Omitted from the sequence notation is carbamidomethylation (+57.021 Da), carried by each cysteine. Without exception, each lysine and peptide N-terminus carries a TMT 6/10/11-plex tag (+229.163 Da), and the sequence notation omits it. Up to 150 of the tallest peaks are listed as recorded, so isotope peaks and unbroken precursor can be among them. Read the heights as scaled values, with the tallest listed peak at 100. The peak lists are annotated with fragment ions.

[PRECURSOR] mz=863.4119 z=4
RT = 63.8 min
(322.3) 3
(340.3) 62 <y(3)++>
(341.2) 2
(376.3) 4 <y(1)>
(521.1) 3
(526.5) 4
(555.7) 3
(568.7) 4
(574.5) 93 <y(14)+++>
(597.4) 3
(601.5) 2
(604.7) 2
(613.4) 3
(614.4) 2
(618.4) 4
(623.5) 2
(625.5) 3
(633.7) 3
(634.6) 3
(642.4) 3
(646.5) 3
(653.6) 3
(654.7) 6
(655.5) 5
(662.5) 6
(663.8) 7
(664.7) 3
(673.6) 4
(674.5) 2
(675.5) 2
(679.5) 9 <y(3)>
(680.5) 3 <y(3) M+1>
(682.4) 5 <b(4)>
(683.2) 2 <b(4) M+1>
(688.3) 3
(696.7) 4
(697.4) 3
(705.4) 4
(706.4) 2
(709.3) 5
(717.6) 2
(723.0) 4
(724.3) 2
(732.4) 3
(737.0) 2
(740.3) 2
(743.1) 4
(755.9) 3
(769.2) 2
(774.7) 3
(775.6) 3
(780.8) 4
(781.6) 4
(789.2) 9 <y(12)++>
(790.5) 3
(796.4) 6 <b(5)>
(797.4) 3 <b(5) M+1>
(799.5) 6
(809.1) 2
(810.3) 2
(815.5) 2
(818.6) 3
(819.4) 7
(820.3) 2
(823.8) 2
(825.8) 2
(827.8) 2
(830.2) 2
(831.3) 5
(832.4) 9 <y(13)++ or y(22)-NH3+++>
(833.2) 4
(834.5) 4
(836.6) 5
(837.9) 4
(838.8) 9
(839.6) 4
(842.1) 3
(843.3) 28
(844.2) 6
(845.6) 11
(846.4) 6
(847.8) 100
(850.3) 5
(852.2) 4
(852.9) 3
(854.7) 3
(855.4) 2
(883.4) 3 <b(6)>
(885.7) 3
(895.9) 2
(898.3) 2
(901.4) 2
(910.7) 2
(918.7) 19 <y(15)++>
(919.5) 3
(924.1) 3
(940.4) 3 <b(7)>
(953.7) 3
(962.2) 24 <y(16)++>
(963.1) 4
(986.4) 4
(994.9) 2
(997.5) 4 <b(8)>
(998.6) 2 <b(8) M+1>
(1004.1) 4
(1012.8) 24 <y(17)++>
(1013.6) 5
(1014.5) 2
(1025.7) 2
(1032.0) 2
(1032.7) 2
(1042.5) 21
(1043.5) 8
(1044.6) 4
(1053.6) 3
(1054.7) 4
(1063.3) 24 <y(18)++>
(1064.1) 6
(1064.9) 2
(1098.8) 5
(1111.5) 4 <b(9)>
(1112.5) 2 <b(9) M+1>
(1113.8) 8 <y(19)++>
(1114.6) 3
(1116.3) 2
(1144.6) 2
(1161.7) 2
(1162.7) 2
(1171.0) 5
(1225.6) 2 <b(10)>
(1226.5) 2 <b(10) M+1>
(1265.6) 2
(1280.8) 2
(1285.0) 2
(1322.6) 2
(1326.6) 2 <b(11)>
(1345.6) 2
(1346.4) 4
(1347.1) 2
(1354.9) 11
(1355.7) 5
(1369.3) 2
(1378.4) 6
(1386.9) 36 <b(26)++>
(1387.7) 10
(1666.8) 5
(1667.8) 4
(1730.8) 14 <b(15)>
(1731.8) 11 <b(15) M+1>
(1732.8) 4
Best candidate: M(+15.99)TGFNSGGNNTTTSN(+0.98)GSPSSNSGRPDFRK (probable)
Formula: C135[13C]8H226N42[15N]2O53S
Calculated mass: 3449.6272 Da
Precursor mass error: -2.5 ppm
From protein: Keratin, type I cytoskeletal 13 (Krt13, P08730)
Position in protein: 408-436
Organism: Mus musculus
Observed mass: 3449.618 Da
Residues whose order the peaks leave open: M1-F4, G16-S17, P18-D26, F27-R28

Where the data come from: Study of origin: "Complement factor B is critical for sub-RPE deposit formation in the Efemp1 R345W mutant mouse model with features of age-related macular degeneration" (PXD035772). Sample source (organism): Mus musculus. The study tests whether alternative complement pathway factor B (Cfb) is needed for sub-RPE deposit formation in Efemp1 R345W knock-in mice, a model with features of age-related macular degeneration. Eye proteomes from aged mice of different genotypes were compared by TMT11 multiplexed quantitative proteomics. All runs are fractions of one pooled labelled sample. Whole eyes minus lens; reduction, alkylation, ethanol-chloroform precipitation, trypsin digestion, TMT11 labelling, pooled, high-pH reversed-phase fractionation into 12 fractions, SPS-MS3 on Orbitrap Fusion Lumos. The sample was digested using trypsin. The mass spectrometer used was Orbitrap Fusion Lumos, with CID as the fragmentation method. The fragment scans are low resolution (about ±0.5 m/z).